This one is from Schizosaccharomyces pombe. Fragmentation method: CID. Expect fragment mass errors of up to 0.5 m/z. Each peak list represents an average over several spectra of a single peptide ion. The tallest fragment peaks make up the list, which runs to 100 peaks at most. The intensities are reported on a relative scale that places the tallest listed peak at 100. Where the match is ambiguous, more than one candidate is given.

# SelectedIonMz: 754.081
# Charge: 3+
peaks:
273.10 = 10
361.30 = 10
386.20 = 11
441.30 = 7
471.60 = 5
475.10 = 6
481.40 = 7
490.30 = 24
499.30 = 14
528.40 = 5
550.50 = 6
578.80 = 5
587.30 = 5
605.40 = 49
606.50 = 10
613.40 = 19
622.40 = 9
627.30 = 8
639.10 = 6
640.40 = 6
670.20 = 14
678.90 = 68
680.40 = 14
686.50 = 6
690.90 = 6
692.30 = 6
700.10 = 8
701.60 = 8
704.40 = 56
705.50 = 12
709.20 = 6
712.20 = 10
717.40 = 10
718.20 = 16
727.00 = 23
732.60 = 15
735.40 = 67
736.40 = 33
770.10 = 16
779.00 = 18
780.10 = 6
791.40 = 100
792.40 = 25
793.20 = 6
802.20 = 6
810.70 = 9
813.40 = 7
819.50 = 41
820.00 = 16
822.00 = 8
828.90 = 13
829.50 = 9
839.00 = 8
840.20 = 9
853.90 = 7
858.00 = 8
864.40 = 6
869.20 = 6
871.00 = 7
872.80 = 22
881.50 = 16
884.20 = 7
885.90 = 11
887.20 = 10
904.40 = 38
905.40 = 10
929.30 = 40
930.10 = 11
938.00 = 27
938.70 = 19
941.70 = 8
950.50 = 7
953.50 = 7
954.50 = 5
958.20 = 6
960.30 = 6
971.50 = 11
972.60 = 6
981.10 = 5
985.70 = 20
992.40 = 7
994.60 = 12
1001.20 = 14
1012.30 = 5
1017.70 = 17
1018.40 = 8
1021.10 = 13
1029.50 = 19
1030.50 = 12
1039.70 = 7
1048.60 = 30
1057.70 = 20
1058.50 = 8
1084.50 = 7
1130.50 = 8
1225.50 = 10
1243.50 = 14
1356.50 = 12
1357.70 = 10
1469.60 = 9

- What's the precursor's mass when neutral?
  The value is 2259.221 Da, the product of (m/z − 1.00728) and 3.

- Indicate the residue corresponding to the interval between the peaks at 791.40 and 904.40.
  They sit 113.00 apart, and that matches leucine or isoleucine (L/I) (residue mass 113.08).

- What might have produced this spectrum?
  SNAILSATEAATLILSVDETIK [99%]

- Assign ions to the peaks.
  361.30: y(3)+ +TIK; 490.30: y(4)+ +E; 605.40: y(5)+ +D; 704.40: y(6)+ +V; 791.40: y(7)+ +S; 904.40: y(8)+ +L; 1017.70: y(9)+ +I; 881.50: y(17)++; 938.00: y(18)++ +L; 994.60: y(19)++ +I; 273.10: b(3)+ +SNA; 386.20: b(4)+ +I; 499.30: b(5)+ +L; 1029.50: b(11)+; 1130.50: b(12)+ +T; 622.40: b(13)++ +L; 678.90: b(14)++ +I; 735.40: b(15)++ +L; 779.00: b(16)++ +S; 885.90: b(18)++ +VD; 950.50: b(19)++ +E; 1001.20: b(20)++ +T; 1057.70: b(21)++ +I; 587.30: y(5)-H2O+; 985.70: y(19)-H2O++; 1021.10: y(20)-H2O++; 640.40: b(7)-NH3+; 613.40: b(13)-H2O++; 770.10: b(16)-H2O++; 819.50: b(17)-H2O++; 1048.60: b(21)-H2O++; 606.50: y(5)+ isotope; 705.50: y(6)+ isotope; 792.40: y(7)+ isotope; 905.40: y(8)+ isotope; 1030.50: b(11)+ isotope